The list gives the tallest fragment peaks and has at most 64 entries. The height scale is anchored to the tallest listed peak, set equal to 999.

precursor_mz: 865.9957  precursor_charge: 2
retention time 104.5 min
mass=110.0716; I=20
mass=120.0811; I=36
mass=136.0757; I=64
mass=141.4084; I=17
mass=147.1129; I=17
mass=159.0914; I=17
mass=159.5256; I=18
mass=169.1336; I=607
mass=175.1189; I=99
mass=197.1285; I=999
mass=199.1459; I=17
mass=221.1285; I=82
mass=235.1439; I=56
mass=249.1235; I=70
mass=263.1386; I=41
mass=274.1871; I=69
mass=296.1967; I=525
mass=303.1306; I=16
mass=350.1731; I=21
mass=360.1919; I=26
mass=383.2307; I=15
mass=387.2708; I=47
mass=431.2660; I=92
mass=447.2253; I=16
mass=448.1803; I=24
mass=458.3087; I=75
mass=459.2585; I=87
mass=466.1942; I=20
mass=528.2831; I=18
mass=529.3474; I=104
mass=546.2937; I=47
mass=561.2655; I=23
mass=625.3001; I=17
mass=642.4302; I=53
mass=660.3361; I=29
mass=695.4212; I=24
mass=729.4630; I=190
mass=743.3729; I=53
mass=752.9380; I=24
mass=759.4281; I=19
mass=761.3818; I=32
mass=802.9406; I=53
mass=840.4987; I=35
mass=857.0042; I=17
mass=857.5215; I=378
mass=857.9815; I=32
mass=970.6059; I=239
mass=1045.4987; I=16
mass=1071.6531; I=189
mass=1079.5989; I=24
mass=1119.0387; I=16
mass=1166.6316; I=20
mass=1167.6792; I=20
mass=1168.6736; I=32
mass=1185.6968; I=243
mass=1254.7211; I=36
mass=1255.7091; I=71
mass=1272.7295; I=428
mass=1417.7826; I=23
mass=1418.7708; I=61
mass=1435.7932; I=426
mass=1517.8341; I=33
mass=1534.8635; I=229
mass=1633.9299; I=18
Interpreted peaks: 175.12 -> y1; 274.19 -> y2; 387.27 -> y3; 458.31 -> y4; 529.35 -> y5; 642.43 -> y6; 729.46 -> y7; 857.52 -> y8; 970.61 -> y9; 1071.65 -> y10; 1185.70 -> y11; 1272.73 -> y12; 1435.79 -> y13; 1534.86 -> y14; 1633.93 -> y15; 197.13 -> b2; 296.20 -> b3; 459.26 -> b4; 546.29 -> b5; 660.34 -> b6; 761.38 -> b7; 840.50 -> y8-17; 1167.68 -> y11-18; 1168.67 -> y11-17; 1254.72 -> y12-18; 1255.71 -> y12-17; 1417.78 -> y13-18; 1418.77 -> y13-17; 1517.83 -> y14-17; 759.43 -> y14-17(2+); 528.28 -> b5-18; 743.37 -> b7-18; 169.13 -> a2; 431.27 -> a4; 199.15 -> internal VV; 235.14 -> internal VY-28; 263.14 -> internal VY; 303.13 -> internal SNT; 350.17 -> internal VYS; 466.19 -> internal YSNT; 136.08 -> immonium Y
Putative IDs: {"PVVYSNTIQSLAAIVR": 0.99}
Elemental formula: C78H131N21O23; Theoretical neutral mass: 1729.9727 Da; Backbone bonds with an ion: 15 of 15; Protein's organism: Mus musculus; Order taken from the database: none

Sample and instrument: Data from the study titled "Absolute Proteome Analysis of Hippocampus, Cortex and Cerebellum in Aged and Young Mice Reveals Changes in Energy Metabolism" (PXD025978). In terms of species, the sample is from Mus musculus. Label-free total protein approach proteomics comparing young (1 month) and aged (22 month) mouse brains. Hippocampus, frontal cortex and cerebellum from five animals per age group were analysed to assess age-related changes in energy metabolism and neurotransmission proteins. Recorded for this sample: strain: C57BL/10J; extract: SDS lysate, MED FASP LysC and trypsin digest. Proteolytic enzyme: trypsin. The instrument was Q Exactive HF, and the fragmentation method was HCD.